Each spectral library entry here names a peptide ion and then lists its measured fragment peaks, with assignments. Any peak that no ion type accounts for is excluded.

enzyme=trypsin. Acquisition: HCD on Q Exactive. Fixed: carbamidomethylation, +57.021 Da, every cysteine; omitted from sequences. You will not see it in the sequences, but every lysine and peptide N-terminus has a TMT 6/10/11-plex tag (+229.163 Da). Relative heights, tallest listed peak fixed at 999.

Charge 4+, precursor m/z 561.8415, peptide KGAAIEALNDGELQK
peak 102.056 133 = imm E
peak 230.080 113 = internal-ND
peak 230.173 431 = tag ion
peak 244.160 71 = y2-NH3++
peak 358.250 129 = b3++
peak 376.279 737 = y1
peak 393.769 267 = b4++
peak 450.313 278 = b5++
peak 487.312 239 = y2-NH3
peak 504.339 522 = y2
peak 514.834 999 = b6++
peak 550.353 919 = b7++
peak 606.895 289 = b8++
peak 617.425 237 = y3
peak 663.918 99 = b9++
peak 712.919 68 = b10-NH3++
peak 721.431 113 = b10++
peak 749.944 86 = b11++
peak 750.447 101 = b11++ M+1
P(correct): 99%

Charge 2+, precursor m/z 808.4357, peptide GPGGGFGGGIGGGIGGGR
peak 112.088 109 = imm R-NH3
peak 158.094 232 = y1-NH3
peak 175.121 253 = y1
peak 230.172 999 = tag ion
peak 259.199 249 = a1
peak 272.138 147 = y3-NH3
peak 287.195 578 = b1
peak 329.160 218 = y4-NH3
peak 346.187 127 = y4
peak 441.270 101 = b3
peak 555.313 133 = b5
peak 613.310 120 = y8-NH3
peak 630.337 191 = y8
peak 674.389 148 = a6
peak 702.383 100 = b6
peak 799.430 138 = p-H2O++
peak 816.429 107 = b8
peak 857.466 112 = y11
peak 873.450 436 = b9
peak 914.489 212 = y12
peak 958.540 176 = a10
peak 986.536 188 = b10
peak 1061.560 90 = y13
peak 1118.579 129 = y14
peak 1157.599 244 = b13
peak 1175.605 113 = y15
peak 1232.624 138 = y16
peak 1329.681 344 = y17
P(correct): 99%

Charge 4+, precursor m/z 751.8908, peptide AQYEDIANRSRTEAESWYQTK
peak 101.072 189 = imm Q
peak 102.056 138 = imm E
peak 136.077 722 = imm Y
peak 159.093 740 = imm W
peak 230.173 815 = tag ion
peak 273.215 111 = a1
peak 294.193 115 = y3-H2O++
peak 301.211 183 = b1
peak 376.279 551 = y1
peak 429.271 216 = b2
peak 477.328 679 = y2
peak 588.362 279 = y3-NH3
peak 588.638 141 = b13+++
peak 592.336 134 = b3
peak 605.388 572 = y3
peak 655.336 146 = b15+++
peak 721.379 157 = b4
peak 723.719 585 = y16+++
peak 747.638 239 = p-NH3++++
peak 762.063 127 = y17+++
peak 768.454 369 = y4
peak 836.407 999 = b5
peak 909.461 131 = b14-NH3++
peak 949.485 229 = b6
peak 973.986 253 = b15-NH3++
peak 1003.501 116 = b7-NH3
peak 1017.500 214 = b16-NH3++
P(correct): 99%

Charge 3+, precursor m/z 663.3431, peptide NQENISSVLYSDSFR
peak 101.072 95 = imm Q
peak 102.057 139 = imm E
peak 120.082 303 = imm F
peak 136.077 488 = imm Y
peak 158.094 108 = y1-NH3
peak 175.121 329 = y1
peak 230.173 642 = tag ion
peak 305.164 117 = y2-NH3
peak 344.216 169 = b1
peak 409.223 434 = y3
peak 472.277 339 = b2
peak 601.321 424 = b3
peak 611.285 358 = y5
peak 687.365 131 = a4
peak 715.364 999 = b4
peak 774.349 383 = y6
peak 828.448 135 = b5
peak 887.436 313 = y7
peak 984.505 399 = b7-H2O
peak 1073.530 142 = y9
peak 1160.565 91 = y10
P(correct): 99%